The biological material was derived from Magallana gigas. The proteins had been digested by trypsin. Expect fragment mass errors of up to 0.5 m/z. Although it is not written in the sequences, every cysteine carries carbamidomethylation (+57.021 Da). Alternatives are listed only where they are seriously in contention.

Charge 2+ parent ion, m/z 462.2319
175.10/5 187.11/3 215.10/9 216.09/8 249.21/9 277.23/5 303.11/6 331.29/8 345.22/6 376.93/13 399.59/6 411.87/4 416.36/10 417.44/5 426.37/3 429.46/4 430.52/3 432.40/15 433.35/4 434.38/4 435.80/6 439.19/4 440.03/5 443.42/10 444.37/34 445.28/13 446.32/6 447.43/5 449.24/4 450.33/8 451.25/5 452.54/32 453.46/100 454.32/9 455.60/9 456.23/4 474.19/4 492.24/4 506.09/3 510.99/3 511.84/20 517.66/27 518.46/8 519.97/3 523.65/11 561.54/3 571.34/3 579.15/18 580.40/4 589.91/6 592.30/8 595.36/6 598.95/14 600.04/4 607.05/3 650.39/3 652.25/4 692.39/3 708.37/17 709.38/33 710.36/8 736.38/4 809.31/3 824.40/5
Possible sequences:
1. VDGGYTGVR - near certain, 99%
Modified residues: none; Elemental formula: C39H62N12O14; Precursor error: -1.7 ppm; Explained intensity: 34%; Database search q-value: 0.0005; Precursor neutral mass: 922.449 Da; Stretches of unproven order: none
Peak assignments:
y_1	175.10
a_2	187.11
b_2	215.10
y_3	331.29
y_4	432.40
y_4 isotope	433.35
prec-H2O²⁺	453.46
b_5-H2O	474.19
b_5	492.24
y_5	595.36
b_7	650.39
y_6	652.25
y_7-NH3	692.39
y_7	709.38
y_7 isotope	710.36
y_8	824.40